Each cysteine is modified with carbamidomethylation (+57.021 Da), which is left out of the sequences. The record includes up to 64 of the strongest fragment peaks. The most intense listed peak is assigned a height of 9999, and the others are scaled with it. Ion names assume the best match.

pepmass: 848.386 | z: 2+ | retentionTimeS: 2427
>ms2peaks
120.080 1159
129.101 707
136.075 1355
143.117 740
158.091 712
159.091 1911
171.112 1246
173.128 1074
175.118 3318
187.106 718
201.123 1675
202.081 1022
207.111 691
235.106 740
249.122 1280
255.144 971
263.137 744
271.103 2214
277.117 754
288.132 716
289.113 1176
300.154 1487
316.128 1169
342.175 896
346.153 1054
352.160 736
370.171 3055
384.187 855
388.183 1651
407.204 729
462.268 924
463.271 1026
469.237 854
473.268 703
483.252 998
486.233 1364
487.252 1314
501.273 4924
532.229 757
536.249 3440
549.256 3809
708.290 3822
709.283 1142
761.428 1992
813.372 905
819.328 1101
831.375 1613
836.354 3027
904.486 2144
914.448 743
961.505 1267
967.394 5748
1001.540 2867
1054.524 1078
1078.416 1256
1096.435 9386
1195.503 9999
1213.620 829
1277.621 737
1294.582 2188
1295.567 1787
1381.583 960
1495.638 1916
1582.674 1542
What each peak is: 175.12 -> y1; 407.20 -> y3; 536.25 -> y4; 708.29 -> y6; 836.35 -> y7; 967.39 -> y8; 1096.44 -> y9; 1195.50 -> y10; 1294.58 -> y11; 1381.58 -> y12; 1495.64 -> y14; 1582.67 -> y15; 201.12 -> b2; 501.27 -> b6; 158.09 -> y1-NH3; 819.33 -> y7-NH3; 1078.42 -> y9-H2O; 384.19 -> b5-H2O; 483.25 -> b6-H2O; 173.13 -> a2; 473.27 -> a6; 187.11 -> int SV; 202.08 -> int SGG; 289.11 -> int SGGS
Potential peptides:
#1 ISGGSVVEMQGDEMTR (prob. 0.99)
Modified residues: none; Molecular formula: C67H114N20O27S2; Cleavages seen: 12 of 15; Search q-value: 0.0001; Source protein: Isocitrate dehydrogenase [NADP] cytoplasmic (IDH1, O75874); Protein's organism: Homo sapiens; Order not fixed by the main ion series: G11-D12, M14-T15

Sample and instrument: The analysed material came from Homo sapiens. The sample: material: saliva. The digestion used trypsin. Fragmentation was carried out by HCD, with Q Exactive as the instrument.